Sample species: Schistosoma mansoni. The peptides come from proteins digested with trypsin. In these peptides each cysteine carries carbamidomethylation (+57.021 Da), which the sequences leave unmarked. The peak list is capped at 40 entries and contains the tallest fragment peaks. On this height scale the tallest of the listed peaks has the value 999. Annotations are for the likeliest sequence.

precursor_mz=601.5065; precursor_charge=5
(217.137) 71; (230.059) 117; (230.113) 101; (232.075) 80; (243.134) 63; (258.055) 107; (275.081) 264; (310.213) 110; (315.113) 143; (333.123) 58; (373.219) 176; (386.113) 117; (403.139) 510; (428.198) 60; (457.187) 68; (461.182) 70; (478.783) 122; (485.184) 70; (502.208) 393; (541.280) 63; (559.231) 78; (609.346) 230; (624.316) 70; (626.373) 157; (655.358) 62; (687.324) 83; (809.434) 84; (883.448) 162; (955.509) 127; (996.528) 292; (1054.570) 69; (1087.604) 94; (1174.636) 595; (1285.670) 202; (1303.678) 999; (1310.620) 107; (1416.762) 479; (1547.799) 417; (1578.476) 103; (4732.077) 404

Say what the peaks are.
373.219: y3 +PTR, 626.373: y5 +PR, 478.783: y8 2+ +TTK, 1087.604: y9 +M, 1174.636: y10 +S, 1303.678: y11 +E, 1416.762: y12 +L, 1547.799: y13 +M, 275.081: b2 +CN, 403.139: b3 +Q, 502.208: b4 +V, 559.231: b5 +G, 687.324: b6 +K, 883.448: b8 +PV, 996.528: b9 +I, 609.346: y5-NH3, 1285.670: y11-H2O, 258.055: b2-NH3, 386.113: b3-NH3, 485.184: b4-NH3, 230.113: internal TQ, 232.075: internal CA, 243.134: internal LE, 310.213: internal PVI, 315.113: internal CAT-H2O, 333.123: internal CAT, 461.182: internal CATQ, 541.280: internal PVICA

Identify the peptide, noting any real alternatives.
  CNQVGKPVICATQMLESMTTKPRPTR (prob. 99%)

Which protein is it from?
Pyruvate kinase (A0A3Q0KH21), residues 329 to 354.

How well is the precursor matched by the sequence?
From the calculated m/z, 601.5057, an error of +1.3 ppm follows.

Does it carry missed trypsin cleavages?
No site was missed.

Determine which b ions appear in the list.
b2, b3, b4, b5, b6, b8 and b9.